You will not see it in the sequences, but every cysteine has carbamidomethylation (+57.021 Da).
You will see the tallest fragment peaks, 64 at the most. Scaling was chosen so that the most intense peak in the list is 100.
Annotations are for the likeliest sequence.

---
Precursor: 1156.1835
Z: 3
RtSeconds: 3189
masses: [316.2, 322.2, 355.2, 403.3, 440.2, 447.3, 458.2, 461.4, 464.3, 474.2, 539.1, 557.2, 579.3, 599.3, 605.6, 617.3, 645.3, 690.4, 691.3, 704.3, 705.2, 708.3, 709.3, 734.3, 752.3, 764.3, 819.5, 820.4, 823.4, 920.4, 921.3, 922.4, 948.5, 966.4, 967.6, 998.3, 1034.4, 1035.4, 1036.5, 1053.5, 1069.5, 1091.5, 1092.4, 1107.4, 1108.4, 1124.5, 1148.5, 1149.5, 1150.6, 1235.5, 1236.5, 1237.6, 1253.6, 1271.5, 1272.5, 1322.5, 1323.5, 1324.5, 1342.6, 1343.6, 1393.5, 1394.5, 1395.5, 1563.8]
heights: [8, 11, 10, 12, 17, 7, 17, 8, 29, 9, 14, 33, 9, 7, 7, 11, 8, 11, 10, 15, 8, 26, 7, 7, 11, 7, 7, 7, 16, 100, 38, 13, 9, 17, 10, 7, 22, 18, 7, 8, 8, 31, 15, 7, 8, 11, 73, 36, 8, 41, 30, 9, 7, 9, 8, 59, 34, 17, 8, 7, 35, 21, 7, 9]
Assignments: 322.2: y2; 355.2: y6^2; 440.2: b5-18; 447.3: y4-17; 458.2: b5; 464.3: y4; 539.1: b6-18; 557.2: b6; 579.3: y5; 690.4: y6-18; 704.3: b7; 705.2: b7 13C; 708.3: y6; 709.3: y6 13C; 819.5: b8; 823.4: y7; 920.4: y8; 921.3: y8 13C; 948.5: b9-18; 966.4: b9; 967.6: b9 13C; 1034.4: y9; 1053.5: b10; 1091.5: y10; 1092.4: y10 13C; 1124.5: b11; 1148.5: y11; 1149.5: y11 13C; 1235.5: y12; 1236.5: y12 13C; 1253.6: b12-18; 1271.5: b12; 1272.5: b12 13C; 1322.5: y13; 1323.5: y13 13C; 1342.6: b13; 1343.6: b13 13C; 1393.5: y14; 1394.5: y14 13C; 1563.8: y16
Proposed peptide: SDPSAVFDFSAFAIDEGFGLASSGGNPDEDAAFR - high
Modified residues: none
Elemental formula: C153H216N38O55
Monoisotopic mass: 3465.5273 Da
Error: +0.4 ppm
Share of listed intensity explained: 80%
Bonds covered: 22 of 33
Stretches of unproven order: S1-A5, I14-F18, G19-L20, F33-R34

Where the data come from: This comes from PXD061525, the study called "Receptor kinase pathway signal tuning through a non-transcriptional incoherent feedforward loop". Sample from Arabidopsis thaliana. Proteolysis: trypsin. Analysis was carried out on Orbitrap Fusion. Fragment masses are of low resolution, good to about 0.5 m/z.